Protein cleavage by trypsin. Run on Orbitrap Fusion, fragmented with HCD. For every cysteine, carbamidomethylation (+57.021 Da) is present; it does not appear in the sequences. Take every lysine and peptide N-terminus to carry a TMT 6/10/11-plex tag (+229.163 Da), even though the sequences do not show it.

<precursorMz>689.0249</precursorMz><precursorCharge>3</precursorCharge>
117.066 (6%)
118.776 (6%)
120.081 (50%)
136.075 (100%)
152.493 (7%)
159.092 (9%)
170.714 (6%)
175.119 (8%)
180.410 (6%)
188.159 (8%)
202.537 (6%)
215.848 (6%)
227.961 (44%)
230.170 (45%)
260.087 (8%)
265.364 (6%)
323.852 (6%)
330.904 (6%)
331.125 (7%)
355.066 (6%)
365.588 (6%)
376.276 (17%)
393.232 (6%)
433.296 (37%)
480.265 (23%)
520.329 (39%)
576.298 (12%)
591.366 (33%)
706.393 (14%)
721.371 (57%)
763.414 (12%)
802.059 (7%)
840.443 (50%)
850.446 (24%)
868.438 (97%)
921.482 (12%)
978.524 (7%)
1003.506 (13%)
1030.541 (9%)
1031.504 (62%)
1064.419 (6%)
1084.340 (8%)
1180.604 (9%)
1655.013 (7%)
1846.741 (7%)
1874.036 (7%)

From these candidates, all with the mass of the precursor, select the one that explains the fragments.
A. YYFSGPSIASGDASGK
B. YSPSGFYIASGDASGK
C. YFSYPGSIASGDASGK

Best fit: B
Ion types: b and y; matched: 10 for A, 13 for B and 10 for C.

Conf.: 99%
Ion assignments: F immonium (120.08), Y immonium (136.08), intact tag (230.17), int. SGD (260.09), int. ASGD (331.13), y1 (376.28), b1 (393.23), y2 (433.30), b2 (480.27), y3 (520.33), y4 (591.37), y5 (706.39), b5 (721.37), y6 (763.41), a6 (840.44), y7 (850.45), b6 (868.44), y8 (921.48), a7 (1003.51), b7 (1031.50), y10-NH3 (1180.60)